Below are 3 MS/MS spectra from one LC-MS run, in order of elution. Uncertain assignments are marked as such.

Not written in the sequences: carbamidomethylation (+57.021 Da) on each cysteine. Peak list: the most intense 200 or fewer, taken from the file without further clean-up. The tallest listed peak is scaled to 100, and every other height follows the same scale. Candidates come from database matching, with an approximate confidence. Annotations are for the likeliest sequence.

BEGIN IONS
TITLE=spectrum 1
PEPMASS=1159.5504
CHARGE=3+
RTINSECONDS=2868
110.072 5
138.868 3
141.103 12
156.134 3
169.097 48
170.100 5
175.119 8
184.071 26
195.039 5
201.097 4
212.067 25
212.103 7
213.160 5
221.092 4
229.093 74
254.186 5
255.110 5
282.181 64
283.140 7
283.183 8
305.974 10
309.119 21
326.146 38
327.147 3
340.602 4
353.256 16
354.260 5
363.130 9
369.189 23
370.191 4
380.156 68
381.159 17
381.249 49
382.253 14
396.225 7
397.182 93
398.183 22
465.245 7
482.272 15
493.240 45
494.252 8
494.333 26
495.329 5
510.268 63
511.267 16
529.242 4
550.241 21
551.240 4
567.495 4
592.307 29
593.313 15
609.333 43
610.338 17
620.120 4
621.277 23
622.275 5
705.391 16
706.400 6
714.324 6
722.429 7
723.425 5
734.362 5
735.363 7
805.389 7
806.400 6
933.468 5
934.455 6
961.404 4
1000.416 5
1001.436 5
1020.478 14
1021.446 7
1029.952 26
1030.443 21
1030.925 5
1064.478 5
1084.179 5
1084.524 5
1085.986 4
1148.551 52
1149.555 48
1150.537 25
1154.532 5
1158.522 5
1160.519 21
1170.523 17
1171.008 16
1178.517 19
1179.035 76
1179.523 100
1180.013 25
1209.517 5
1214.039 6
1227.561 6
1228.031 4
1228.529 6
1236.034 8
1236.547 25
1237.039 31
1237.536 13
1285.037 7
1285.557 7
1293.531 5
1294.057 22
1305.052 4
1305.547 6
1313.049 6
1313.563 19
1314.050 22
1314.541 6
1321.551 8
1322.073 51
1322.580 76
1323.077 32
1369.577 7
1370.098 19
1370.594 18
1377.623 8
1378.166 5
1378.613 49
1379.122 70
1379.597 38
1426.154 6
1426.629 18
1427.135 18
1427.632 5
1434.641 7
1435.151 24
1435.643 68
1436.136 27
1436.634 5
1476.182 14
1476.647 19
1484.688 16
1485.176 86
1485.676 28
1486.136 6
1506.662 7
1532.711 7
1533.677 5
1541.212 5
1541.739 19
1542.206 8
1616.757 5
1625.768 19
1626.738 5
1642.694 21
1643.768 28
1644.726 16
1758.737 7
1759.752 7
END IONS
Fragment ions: 175.119 (y_1+); 550.241 (y_4+); 621.277 (y_5+); 734.362 (y_6+); 805.389 (y_7+); 933.468 (y_8+); 1020.478 (y_9+); 1148.551 (y_11+); 1378.613 (y_13+); 1506.662 (y_14+); 1758.737 (y_16+); 961.404 (y_17++); 1029.952 (y_18++); 1179.035 (y_21++); 1236.034 (y_22++); 1321.551 (y_24++); 1434.641 (y_26++); 229.093 (b_2+); 326.146 (b_3+); 397.182 (b_4+); 510.268 (b_5+); 609.333 (b_6+); 722.429 (b_7+); 1170.523 (y_21-NH3++); 1313.049 (y_24-NH3++); 1369.577 (y_25-NH3++); 1426.154 (y_26-NH3++); 212.067 (b_2-NH3+); 309.119 (b_3-NH3+); 380.156 (b_4-NH3+); 493.240 (b_5-NH3+); 592.307 (b_6-NH3+); 705.391 (b_7-NH3+); 201.097 (a_2+); 369.189 (a_4+); 482.272 (a_5+); 141.103 (int(PA-CO)); 169.097 (int(PA)); 212.103 (int(NP)); 213.160 (int(IV)); 282.181 (int(PAI)); 283.140 (int(NPA)); 381.249 (int(PAIV)); 396.225 (int(NPAI)); 494.333 (int(PAIVI)); 529.242 (int(IHYD)); 110.072 (immonium H); 170.100 (int(PA) 13C); 283.183 (int(PAI) 13C); 327.147 (b_3+ 13C); 370.191 (a_4+ 13C); 381.159 (b_4-NH3+ 13C); 382.253 (int(PAIV) 13C); 398.183 (b_4+ 13C); 511.267 (b_5+ 13C); 551.240 (y_4+ 13C); 593.313 (b_6-NH3+ 13C); 610.338 (b_6+ 13C); 706.400 (b_7-NH3+ 13C); 1149.555 (y_11+ 13C); 1759.752 (y_16+ 13C)
Suggested sequence: NNPAIVIIGNNGQIHYDHQN[Deamidated]DGASQALASCQR
P(correct): 0.75
Other contenders: NNPAIVIIGNNGQIHYDHQ[Deamidated]NDGASQALASCQR - 0.15
Positional isomers that this scan does not fully resolve.
From protein: Protein ERGIC-53 (LMAN1, P49257)

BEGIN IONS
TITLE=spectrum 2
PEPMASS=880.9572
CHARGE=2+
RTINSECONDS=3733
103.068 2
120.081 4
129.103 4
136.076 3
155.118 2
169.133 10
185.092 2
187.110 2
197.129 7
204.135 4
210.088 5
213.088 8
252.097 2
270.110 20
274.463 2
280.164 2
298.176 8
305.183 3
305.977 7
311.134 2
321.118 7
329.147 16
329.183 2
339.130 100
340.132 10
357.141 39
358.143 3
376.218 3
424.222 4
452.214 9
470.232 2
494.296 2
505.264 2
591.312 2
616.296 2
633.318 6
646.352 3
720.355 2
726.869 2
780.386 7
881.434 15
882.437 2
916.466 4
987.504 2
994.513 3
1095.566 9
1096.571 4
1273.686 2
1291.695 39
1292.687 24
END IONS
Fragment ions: 204.135 (y_2+); 305.183 (y_3+); 376.218 (y_4+); 505.264 (y_5+); 633.318 (y_6+); 780.386 (y_7+); 994.513 (y_9+); 1095.566 (y_10+); 1291.695 (y_12+); 646.352 (y_12++); 213.088 (b_2+); 270.110 (b_3+); 357.141 (b_4+); 470.232 (b_5+); 129.103 (y_1-H2O+); 187.110 (y_2-NH3+); 616.296 (y_6-NH3+); 1273.686 (y_12-H2O+); 252.097 (b_3-H2O+); 339.130 (b_4-H2O+); 452.214 (b_5-H2O+); 185.092 (a_2+); 329.147 (a_4+); 169.133 (int(PV-CO)); 197.129 (int(PV)); 280.164 (int(SIP-H2O)); 298.176 (int(SIP)); 120.081 (immonium F); 340.132 (b_4-H2O+ 13C); 358.143 (b_4+ 13C); 1096.571 (y_10+ 13C); 1292.687 (y_12+ 13C)
Suggested sequence: [Delta:H(2)C(2)]-EGGSIPVTLTFQEATGK
P(correct): 0.90
From protein: Cytosolic non-specific dipeptidase (CNDP2, Q96KP4)
Residues whose order the peaks leave open: E1-G2, P6-V7, L9-T10, G16-K17

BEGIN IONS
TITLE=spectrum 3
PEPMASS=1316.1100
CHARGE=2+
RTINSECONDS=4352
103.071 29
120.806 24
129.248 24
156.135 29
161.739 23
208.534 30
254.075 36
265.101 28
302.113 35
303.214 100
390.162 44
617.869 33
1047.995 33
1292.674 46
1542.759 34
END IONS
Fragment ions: 303.214 (y_2+); 1292.674 (y_12+); 1542.759 (y_14+); 1047.995 (y_18++); 302.113 (b_2+); 390.162 (int(PYE))
Suggested sequence: DWSFPYEYSYGLQGGMAFLDKR with an M+1 precursor
P(correct): 0.60

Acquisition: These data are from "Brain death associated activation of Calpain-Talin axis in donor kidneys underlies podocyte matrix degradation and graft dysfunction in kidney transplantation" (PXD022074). Sample origin: Homo sapiens. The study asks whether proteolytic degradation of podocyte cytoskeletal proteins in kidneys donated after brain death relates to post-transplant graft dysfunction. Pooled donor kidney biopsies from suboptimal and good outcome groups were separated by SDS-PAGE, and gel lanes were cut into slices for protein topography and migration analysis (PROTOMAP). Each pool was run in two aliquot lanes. Proteolysis: trypsin. The mass spectrometer used for acquisition was Q Exactive HF.